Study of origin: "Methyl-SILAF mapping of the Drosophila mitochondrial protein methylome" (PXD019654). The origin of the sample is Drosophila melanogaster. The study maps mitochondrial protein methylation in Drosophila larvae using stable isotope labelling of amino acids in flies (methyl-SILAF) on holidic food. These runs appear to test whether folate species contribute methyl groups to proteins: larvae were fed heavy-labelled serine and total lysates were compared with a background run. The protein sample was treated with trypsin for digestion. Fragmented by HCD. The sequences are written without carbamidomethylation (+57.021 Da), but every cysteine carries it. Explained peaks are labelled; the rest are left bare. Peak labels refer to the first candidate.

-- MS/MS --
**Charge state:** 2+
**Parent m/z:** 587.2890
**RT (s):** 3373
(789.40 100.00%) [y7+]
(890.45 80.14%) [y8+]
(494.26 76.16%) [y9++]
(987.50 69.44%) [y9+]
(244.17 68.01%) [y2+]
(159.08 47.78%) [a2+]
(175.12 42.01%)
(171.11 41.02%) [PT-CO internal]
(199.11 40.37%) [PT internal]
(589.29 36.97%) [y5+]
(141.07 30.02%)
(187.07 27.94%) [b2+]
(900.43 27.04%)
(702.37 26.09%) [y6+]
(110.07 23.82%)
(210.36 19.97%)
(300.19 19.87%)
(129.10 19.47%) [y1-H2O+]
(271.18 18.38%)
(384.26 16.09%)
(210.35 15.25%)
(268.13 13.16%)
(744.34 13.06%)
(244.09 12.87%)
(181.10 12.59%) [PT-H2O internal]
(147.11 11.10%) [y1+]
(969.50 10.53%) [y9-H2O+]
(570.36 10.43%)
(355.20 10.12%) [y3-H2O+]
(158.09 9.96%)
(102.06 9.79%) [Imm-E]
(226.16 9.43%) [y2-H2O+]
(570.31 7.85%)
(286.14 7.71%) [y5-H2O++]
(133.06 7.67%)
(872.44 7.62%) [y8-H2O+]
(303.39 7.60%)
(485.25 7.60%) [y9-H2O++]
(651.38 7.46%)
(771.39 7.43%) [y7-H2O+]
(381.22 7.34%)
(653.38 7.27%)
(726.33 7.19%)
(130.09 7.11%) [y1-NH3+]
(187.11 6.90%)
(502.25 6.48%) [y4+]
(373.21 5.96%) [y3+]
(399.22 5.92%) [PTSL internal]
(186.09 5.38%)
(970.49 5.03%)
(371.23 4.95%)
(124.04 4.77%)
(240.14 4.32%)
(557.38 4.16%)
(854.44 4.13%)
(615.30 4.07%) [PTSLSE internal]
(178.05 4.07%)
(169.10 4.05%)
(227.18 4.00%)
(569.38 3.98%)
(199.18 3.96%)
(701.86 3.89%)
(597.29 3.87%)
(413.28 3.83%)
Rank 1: GEPTSLSEEPK
Confidence: 0.99
Next best: -
Mods: none; Mass error: +6.3 ppm; Intensity explained: 66%; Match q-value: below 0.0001; Source protein: GH08937p (ND-24, Q7JYN2); Taxon: Drosophila melanogaster; Observed mass: 1172.563 Da